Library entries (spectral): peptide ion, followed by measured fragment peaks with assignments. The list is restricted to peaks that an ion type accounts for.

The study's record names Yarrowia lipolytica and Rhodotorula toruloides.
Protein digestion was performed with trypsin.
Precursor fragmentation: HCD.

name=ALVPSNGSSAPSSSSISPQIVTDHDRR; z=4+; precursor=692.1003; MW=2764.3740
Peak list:
157.132 / 222 = a(2)+
185.127 / 302 = b(2)+
292.155 / 81 = y(4)++
331.218 / 97 = y(2)+
618.825 / 160 = y(10)++
627.984 / 353 = y(17)+++
662.340 / 251 = y(11)++
718.884 / 212 = y(12)++
762.395 / 239 = y(13)++
805.915 / 287 = y(14)++
828.067 / 394 = y(24)+++
849.432 / 291 = y(15)++
884.437 / 83 = b(10)+
892.948 / 250 = y(16)++
932.471 / 180 = y(17)-H2O++
941.473 / 999 = y(17)++
976.990 / 119 = y(18)++
1020.504 / 137 = y(19)++
1092.529 / 76 = y(21)++
1149.560 / 105 = y(22)++
1193.071 / 93 = y(23)++
Chance of being right: 99%